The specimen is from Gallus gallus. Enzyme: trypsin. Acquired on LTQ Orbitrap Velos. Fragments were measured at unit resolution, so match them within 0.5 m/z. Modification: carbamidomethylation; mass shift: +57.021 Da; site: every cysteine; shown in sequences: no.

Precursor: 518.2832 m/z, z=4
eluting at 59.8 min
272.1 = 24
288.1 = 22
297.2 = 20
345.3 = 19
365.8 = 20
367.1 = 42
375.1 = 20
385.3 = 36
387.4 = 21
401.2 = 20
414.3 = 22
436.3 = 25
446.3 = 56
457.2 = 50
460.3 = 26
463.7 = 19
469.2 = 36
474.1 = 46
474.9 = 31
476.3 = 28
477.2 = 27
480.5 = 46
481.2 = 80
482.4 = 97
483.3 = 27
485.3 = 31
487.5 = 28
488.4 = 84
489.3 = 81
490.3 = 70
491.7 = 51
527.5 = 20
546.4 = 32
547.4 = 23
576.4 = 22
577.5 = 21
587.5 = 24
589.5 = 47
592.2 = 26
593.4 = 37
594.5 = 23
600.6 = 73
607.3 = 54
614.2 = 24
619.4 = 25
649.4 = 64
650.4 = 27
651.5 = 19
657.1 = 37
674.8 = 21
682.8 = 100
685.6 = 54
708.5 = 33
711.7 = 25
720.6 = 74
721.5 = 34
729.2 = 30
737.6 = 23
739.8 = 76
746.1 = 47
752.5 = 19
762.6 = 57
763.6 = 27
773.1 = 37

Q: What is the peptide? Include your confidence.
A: SKPTISSGLKVTYDFTTPK
Probability correct: 99%

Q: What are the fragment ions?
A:
739.8: b14(2+)
600.6: b12(2+) or y10(2+)
446.3: y4
685.6: y12(2+)
657.1: y11(2+)
593.4: y5
708.5: y6
729.2: y13(2+)
436.3: b9(2+) or y7(2+)
614.2: b6
414.3: b4
576.4: y5-NH3 or b16(3+)
527.5: b5 or y9-H2O(2+)
345.3: y3

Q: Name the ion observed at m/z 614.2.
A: m/z 614.2: b6, the first 6 residues (SKPTIS), charge 1+.

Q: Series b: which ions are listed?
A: b4, b6 and b14.

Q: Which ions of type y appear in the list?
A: y3, y4, y5, y6, y11, y12 and y13.